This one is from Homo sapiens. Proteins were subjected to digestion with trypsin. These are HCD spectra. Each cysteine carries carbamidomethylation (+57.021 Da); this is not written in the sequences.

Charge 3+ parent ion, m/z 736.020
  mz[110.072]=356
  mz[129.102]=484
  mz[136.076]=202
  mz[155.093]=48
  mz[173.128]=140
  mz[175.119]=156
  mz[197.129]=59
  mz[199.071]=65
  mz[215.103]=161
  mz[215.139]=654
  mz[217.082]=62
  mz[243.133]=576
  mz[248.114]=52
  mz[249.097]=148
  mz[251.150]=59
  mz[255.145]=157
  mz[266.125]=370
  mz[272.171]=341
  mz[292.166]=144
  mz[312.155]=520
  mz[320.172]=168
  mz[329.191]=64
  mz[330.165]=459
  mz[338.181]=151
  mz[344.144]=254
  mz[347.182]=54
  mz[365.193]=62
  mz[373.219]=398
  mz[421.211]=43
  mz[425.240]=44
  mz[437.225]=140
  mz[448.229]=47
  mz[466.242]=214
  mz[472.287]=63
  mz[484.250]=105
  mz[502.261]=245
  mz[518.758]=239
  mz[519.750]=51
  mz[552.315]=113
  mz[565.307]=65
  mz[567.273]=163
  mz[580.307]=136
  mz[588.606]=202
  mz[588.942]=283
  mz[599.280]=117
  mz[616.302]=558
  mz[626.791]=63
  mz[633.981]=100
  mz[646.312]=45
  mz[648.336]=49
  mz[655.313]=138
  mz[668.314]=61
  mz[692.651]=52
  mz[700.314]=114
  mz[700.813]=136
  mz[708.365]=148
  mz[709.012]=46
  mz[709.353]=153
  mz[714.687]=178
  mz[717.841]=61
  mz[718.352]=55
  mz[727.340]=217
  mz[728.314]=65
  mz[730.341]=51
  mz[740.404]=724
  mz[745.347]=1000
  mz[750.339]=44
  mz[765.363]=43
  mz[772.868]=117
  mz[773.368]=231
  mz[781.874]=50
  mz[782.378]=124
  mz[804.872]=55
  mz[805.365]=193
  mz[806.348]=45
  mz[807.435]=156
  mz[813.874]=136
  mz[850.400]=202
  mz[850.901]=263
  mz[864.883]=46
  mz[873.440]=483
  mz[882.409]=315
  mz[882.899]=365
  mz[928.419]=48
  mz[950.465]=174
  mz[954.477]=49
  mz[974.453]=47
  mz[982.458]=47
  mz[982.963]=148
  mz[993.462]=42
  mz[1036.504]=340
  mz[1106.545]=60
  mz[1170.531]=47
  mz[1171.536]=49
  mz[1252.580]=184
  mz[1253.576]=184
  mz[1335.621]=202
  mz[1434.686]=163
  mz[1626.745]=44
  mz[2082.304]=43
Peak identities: 175.119 -> y1 +R | 272.171 -> y2 +P | 373.219 -> y3 +T | 502.261 -> y4 +E | 616.302 -> y5 +N | 745.347 -> y6 +E | 873.440 -> y7 +K | 437.225 -> y7^2 | 1036.504 -> y8 +Y | 518.758 -> y8^2 | 1252.580 -> y10 +SE | 626.791 -> y10^2 | 700.314 -> y11^2 +M(+15.99) | 1626.745 -> y13 +QV | 813.874 -> y13^2 | 882.409 -> y14^2 +H | 982.458 -> y16^2 +SI | 655.313 -> y16^3 | 243.133 -> b2 +LE | 330.165 -> b3 +S | 580.307 -> b5 +IH | 708.365 -> b6 +Q | 807.435 -> b7 +V | 954.477 -> b8 +M(+15.99) | 1170.531 -> b10 +SE | 255.145 -> y2-NH3 | 484.250 -> y4-H2O | 599.280 -> y5-NH3 | 727.340 -> y6-H2O | 728.314 -> y6-NH3 | 1335.621 -> y11-CH4SO | 668.314 -> y11-CH4SO^2 | 1434.686 -> y12-CH4SO | 781.874 -> y13-CH4SO^2 | 804.872 -> y13-H2O^2 | 805.365 -> y13-NH3^2 | 850.400 -> y14-CH4SO^2 | 950.465 -> y16-CH4SO^2 | 312.155 -> b3-H2O | 425.240 -> b4-H2O | 1106.545 -> b10-CH4SO | 215.139 -> a2 | 552.315 -> a5 | 714.687 -> p-CH4SO^3 | 730.341 -> p-NH3^3 | 199.071 -> internal ES-H2O | 217.082 -> internal ES | 251.150 -> internal IH | 266.125 -> internal HQ | 292.166 -> internal YK | 320.172 -> internal SIH-H2O | 338.181 -> internal SIH | 365.193 -> internal HQV | 421.211 -> internal EYK | 466.242 -> internal SIHQ | 110.072 -> H immonium | 136.076 -> Y immonium | 700.813 -> y11^2 isotope | 850.901 -> y14-CH4SO^2 isotope | 1171.536 -> b10 isotope | 1253.576 -> y10 isotope
Peptide call: LESIHQVM(+15.99)SEYKENETPR 99%
PTMs: oxidation on M8 | Share of listed intensity explained: 71% | Backbone bonds with an ion: 15 of 17 | Source protein: Putative ankyrin repeat domain-containing protein 26-like protein (ANKRD26P1, Q6NSI1) | Protein positions: 213-230 | Neutral mass: 2205.038 Da